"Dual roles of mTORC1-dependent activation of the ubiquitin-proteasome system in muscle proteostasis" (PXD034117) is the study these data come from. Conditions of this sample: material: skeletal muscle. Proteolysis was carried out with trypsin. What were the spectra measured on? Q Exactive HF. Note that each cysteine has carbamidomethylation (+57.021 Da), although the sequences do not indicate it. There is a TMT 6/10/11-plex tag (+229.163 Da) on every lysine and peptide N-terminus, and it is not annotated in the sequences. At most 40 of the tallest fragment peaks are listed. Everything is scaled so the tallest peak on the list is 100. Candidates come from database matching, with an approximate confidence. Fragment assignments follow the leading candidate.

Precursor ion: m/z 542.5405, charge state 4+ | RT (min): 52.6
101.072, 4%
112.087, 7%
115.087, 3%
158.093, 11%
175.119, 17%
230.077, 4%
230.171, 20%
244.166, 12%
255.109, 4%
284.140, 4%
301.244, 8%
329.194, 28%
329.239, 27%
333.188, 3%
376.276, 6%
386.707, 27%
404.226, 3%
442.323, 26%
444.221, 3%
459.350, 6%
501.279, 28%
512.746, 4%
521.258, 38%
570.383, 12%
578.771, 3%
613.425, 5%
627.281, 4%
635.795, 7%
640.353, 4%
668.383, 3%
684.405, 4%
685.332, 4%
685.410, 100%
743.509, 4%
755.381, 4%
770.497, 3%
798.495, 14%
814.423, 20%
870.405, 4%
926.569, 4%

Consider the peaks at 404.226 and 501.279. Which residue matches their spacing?
Delta = 97.053; match: proline (P) (residue mass 97.053).

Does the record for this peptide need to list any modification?
No reportable modification.

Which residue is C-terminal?
R, that is, arginine.

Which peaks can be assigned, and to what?
y_1 +R 175.119 | y_3 +GT 333.188 | y_4 +A 404.226 | y_5 +P 501.279 | y_6^2 +R 329.194 | y_7^2 +D 386.707 | y_8^2 +D 444.221 | y_10^2 +GP 521.258 | y_11^2 +D 578.771 | y_12^2 +N 635.795 | y_13^2 +V 685.332 | b_1 +V 329.239 | b_2 +L 442.323 | b_3 +Q 570.383 | b_4 +D 685.410 | b_5 +L 798.495 | y_1-NH3 158.093 | y_6-NH3 640.353 | y_7-NH3 755.381 | y_8-NH3 870.405 | y_10-NH3^2 512.746 | y_12-NH3^2 627.281 | b_4-NH3 668.383 | a_1 301.244 | a_5 770.497 | internal ND 230.077 | imm(Q) 101.072 | imm(R-NH3) 112.087 | tag ion 230.171

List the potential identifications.
VLQDLVNDGPDDRPAGTR
P(correct): 0.99

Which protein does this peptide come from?
PDZ and LIM domain protein 3 (Pdlim3, O70209), residues 207 to 224.

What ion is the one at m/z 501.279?
Ion y_5 is the peak at m/z 501.279: the last 5 residues (PAGTR), charge 1+.